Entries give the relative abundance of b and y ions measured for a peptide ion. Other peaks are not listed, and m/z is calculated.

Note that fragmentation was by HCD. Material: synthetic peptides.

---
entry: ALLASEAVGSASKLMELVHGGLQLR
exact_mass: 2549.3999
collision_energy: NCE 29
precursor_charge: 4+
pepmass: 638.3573
MZ: [1091.59,983.55,948.03,899.48,898.50,879.52,869.99,826.47,790.95,789.43,780.45,755.43,751.74,728.06,699.05,683.39,656.36,656.03,643.39,632.36,626.85,599.33,593.33,585.32,551.32,496.80,440.26,390.73,369.25,298.21,185.13,175.12]
int: [35,84,91,172,331,47,95,68,60,1000,161,41,982,833,133,40,243,190,161,159,39,93,24,34,32,23,30,189,68,270,689,53]
annotation: ["y21++","y19++","y18++","b10","y17++","y8","y16++","y15++","y14++","y23+++","y7","b8","y22+++","y21+++","y20+++","y12++","b7","y19+++","y6","y18+++","y11++","y17+++","b13++","b6","y15+++","y9++","y8++","y7++","b4","b3","b2","y1"]

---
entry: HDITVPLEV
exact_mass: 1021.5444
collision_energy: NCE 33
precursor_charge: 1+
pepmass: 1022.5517
MZ: [566.29,467.22,366.18,253.09]
int: [579,504,385,1000]
annotation: ["b5","b4","b3","b2"]

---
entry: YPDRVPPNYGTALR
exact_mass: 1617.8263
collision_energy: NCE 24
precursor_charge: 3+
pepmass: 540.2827
MZ: [1159.55,1102.53,988.52,939.47,891.47,794.42,728.39,722.86,680.37,679.86,666.32,631.32,630.80,622.35,580.28,551.77,544.30,532.25,517.31,494.76,470.24,460.29,446.24,413.22,376.15,364.69,359.24,340.69,316.16,288.20,266.63,261.12,259.16,230.65,175.12]
int: [7,8,18,249,181,154,1000,6,622,384,8,438,26,52,94,271,19,69,847,648,523,208,46,161,9,405,96,104,74,26,10,72,7,17,34]
annotation: ["b10","b9","y9","b8","y8","y7","y13++","b13++","y6","y12++","b12++","b5","b11++","y11++","b10++","b9++","y10++","b4","y5","y9++","b8++","y4","y8++","b7++","b3","b6++","y3","y6++","b5++","y2","b4++","b2","y5++","y4++","y1"]

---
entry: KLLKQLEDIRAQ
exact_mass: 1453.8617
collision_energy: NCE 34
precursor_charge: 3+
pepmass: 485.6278
MZ: [1100.61,972.51,968.58,844.45,731.37,724.51,663.89,654.90,619.39,611.42,607.35,602.33,550.81,487.30,486.76,484.79,427.28,374.21,362.76,355.27,306.22,242.19,218.11,147.08]
int: [60,322,18,492,649,16,261,38,19,52,274,821,397,1000,19,29,18,215,25,155,22,301,61,86]
annotation: ["y9","y8","b8","y7","y6","b6","y11++","b11++","b10++","b5","y10++","y5","y9++","y4","y8++","b8++","b7++","y3","b6++","b3","b5++","b2","y2","y1"]

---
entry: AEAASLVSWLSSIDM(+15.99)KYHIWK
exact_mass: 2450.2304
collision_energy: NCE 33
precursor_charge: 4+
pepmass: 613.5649
MZ: [1423.70,1249.64,1136.56,1090.56,1055.05,1021.53,954.99,905.45,874.49,861.94,768.90,746.40,727.38,712.36,669.33,668.84,642.35,625.32,583.34,568.78,543.28,511.27,475.24,446.28,430.19,343.16,333.19,272.12,201.09,147.11]
int: [162,64,163,53,98,120,194,607,170,190,541,161,42,933,214,183,73,176,201,139,225,124,43,183,97,51,668,386,1000,161]
annotation: ["y11","y9","y8","y18++","y17++","y7","y15++","y14++","y6","y13++","y12++","y5","y18+++","y11++","b18+++","y10++","b7","y9++","y4","y8++","b6","y7++","y11+++","y3","b5","b4","y2","b3","b2","y1"]

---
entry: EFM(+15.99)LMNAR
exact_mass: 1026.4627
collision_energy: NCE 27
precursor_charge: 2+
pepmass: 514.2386
MZ: [898.43,751.36,668.28,604.32,537.24,491.24,449.72,424.15,376.18,360.20,302.67,277.12,246.16,175.12]
int: [6,319,6,878,10,1000,98,94,251,500,6,55,128,70]
annotation: ["y7","y6","b5","y5","b4","y4","y7++","b3","y6++","y3","y5++","b2","y2","y1"]

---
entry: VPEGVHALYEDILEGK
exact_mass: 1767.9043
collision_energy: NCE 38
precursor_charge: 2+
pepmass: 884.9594
MZ: [1565.78,1323.66,1287.66,1210.57,1150.60,1095.55,1079.56,966.50,835.43,803.44,722.38,690.36,674.37,644.33,619.32,605.79,559.34,548.28,483.76,482.26,446.26,402.22,383.19,333.18,326.17,204.13,197.13,147.11]
int: [25,114,111,490,119,60,90,190,99,294,20,300,101,107,204,233,133,24,28,90,334,28,457,385,48,1000,166,274]
annotation: ["b14","b12","y11","b11","y10","b10","y9","b9","y15++","b8","y13++","b7","y6","y11++","b6","b11++","y5","b10++","b9++","b5","y4","b8++","b4","y3","b3","y2","b2","y1"]

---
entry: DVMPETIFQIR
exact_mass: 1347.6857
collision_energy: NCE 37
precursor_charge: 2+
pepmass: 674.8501
MZ: [1134.60,1003.56,906.50,777.46,676.41,563.33,502.28,416.26,288.20,215.10,175.12]
int: [65,1000,324,514,132,238,102,53,50,379,127]
annotation: ["y9","y8","y7","y6","y5","y4","y8++","y3","y2","b2","y1"]

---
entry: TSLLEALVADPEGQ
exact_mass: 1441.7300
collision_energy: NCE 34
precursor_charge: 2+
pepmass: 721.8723
MZ: [1013.55,898.52,828.41,827.49,728.42,715.33,615.33,545.22,544.30,430.19,415.26,333.14,302.17,204.10,189.09,147.08]
int: [7,11,10,34,103,58,178,188,48,1000,61,43,132,256,40,227]
annotation: ["b10","b9","y8","b8","b7","y7","b6","y5","b5","y4","b4","y3","b3","y2","b2","y1"]